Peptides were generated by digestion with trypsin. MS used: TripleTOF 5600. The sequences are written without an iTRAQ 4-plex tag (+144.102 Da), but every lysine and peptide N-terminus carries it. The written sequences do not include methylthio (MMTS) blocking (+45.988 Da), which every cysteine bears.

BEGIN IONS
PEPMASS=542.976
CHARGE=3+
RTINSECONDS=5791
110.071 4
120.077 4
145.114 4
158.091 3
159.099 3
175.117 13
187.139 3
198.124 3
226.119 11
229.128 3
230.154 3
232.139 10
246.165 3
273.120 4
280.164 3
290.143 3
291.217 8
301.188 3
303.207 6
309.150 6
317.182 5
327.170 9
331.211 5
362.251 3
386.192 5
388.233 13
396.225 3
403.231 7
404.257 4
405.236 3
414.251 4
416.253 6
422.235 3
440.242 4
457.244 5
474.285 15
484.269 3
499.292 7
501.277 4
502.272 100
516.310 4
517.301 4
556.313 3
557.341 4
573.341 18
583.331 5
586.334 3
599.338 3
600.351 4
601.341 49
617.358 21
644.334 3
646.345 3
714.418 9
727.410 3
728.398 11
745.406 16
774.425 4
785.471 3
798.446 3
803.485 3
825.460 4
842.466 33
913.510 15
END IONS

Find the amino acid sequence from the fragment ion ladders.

At charge 3+, a precursor m/z of 542.976 gives a neutral mass of 1625.906 Da.

y ions in order from the C-terminus, measured from water plus a proton (19.018):
y1 175.117: +156.099 = R
y2 290.143: +115.026 = D
y3 403.231: +113.088 = L/I
y4 516.310: +113.079 = L/I
y5 617.358: +101.048 = T
y6 745.406: +128.048 = Q
y7 842.466: +97.060 = P
y8 913.510: +71.044 = A
Going from the last y ion to the whole peptide (MH+): 713.40 = a gap, not read here

b series from the N-terminal end, starting value H+ (1.007):
b1 232.139: +231.132 = S with the terminal +144.10
b2 331.211: +99.072 = V
b3 388.233: +57.022 = G
b4 502.272: +114.039 = N
b5 601.341: +99.069 = V
b6 714.418: +113.077 = L/I
b7 785.471: +71.053 = A

The sequence assigned to this spectrum is SVGNVIAPQTIIDR, and its computed mass is 1625.922 Da. The masses do not tell L from I, so that choice is not read from the ladders.

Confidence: 0.99
Labelled peaks:
- 175.117: y1
- 290.143: y2
- 403.231: y3
- 516.310: y4
- 617.358: y5
- 745.406: y6
- 842.466: y7
- 913.510: y8
- 232.139: b1
- 331.211: b2
- 388.233: b3
- 502.272: b4
- 601.341: b5
- 714.418: b6
- 785.471: b7
- 158.091: y1-NH3
- 273.120: y2-NH3
- 499.292: y4-NH3
- 599.338: y5-H2O
- 727.410: y6-H2O
- 728.398: y6-NH3
- 825.460: y7-NH3
- 484.269: b4-H2O
- 583.331: b5-H2O
- 573.341: a5
- 198.124: int. PQ-CO
- 226.119: int. PQ